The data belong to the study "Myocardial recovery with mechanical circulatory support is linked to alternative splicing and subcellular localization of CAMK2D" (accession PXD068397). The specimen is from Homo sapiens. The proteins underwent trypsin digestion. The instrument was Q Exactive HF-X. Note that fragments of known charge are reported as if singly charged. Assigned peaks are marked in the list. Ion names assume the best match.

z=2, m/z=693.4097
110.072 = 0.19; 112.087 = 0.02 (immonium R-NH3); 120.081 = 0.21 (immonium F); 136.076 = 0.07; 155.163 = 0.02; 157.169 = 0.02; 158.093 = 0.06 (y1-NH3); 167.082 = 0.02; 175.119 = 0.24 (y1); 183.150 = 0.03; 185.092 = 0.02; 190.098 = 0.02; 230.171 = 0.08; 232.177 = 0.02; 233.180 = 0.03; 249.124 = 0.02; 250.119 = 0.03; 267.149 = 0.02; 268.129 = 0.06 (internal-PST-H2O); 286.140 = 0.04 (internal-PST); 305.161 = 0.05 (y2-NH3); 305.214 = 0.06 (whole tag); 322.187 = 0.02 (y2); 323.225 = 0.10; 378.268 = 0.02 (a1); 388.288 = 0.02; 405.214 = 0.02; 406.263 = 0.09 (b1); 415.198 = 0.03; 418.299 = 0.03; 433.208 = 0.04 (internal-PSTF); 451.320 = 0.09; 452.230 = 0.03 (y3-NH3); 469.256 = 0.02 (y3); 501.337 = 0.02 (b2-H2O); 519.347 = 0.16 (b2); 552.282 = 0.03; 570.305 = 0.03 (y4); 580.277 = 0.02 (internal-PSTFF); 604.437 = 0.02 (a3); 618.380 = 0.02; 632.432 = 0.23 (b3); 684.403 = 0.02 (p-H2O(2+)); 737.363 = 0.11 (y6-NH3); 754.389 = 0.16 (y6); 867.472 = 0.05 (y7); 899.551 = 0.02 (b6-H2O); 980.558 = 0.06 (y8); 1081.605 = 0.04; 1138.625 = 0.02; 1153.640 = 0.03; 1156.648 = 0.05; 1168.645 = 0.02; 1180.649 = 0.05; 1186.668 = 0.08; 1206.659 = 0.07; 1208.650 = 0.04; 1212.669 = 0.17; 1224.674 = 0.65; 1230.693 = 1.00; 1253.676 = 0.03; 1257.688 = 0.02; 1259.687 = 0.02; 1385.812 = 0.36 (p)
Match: [TMTpro]-TLIPSTFFR, confident, 99%
Chemical formula: C60[13C]7H105N13[15N]2O16
Calculated monoisotopic mass: 1384.8039 Da
Precursor error: +0.7 ppm
Backbone bonds with an ion: 7 of 8
Taxon: Homo sapiens
Precursor neutral mass: 1384.805 Da
Order not shown by the fragments: P4-S5